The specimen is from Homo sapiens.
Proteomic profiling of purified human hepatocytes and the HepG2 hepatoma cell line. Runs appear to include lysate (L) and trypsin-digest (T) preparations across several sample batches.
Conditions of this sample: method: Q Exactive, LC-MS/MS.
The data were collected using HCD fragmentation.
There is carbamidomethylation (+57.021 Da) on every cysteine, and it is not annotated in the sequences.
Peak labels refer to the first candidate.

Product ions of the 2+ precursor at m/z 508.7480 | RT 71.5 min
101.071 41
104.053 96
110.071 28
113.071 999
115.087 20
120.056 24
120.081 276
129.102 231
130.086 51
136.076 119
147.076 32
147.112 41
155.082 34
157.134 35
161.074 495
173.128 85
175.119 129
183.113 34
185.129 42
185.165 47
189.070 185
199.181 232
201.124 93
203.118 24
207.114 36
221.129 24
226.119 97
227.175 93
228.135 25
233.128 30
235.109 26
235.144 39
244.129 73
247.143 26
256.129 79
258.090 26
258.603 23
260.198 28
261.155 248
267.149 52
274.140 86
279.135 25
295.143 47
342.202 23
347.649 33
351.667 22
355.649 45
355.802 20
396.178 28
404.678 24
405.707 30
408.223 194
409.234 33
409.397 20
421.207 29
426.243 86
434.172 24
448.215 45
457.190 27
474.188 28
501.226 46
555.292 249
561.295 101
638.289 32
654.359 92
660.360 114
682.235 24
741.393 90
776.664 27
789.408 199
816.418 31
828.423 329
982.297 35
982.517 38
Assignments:
ion	m/z
y1	147.112
y2	261.155
y3	408.223
y4	555.292
y5	654.359
y6	741.393
y7	828.423
b2	189.070
y1-H2O	129.102
y1-NH3	130.086
y2-NH3	244.129
y7-H2O++	405.707
b3-H2O	258.090
a2	161.074
int(SSV-H2O)	256.129
int(SSV)	274.140
int(SSVF)	421.207
imm M	104.053
imm F	120.081
Ranking:
* GMSSVFFNK, probability 0.99
PTMs: none; Chemical formula: C46H69N11O13S; Mass error: +1.7 ppm; Explained intensity: 44%; Bond coverage: 7 of 8; From protein: Cytosolic 10-formyltetrahydrofolate dehydrogenase (ALDH1L1, O75891); Position in protein: 695-703; Taxon: Homo sapiens; Residues the ladder does not order: G1-M2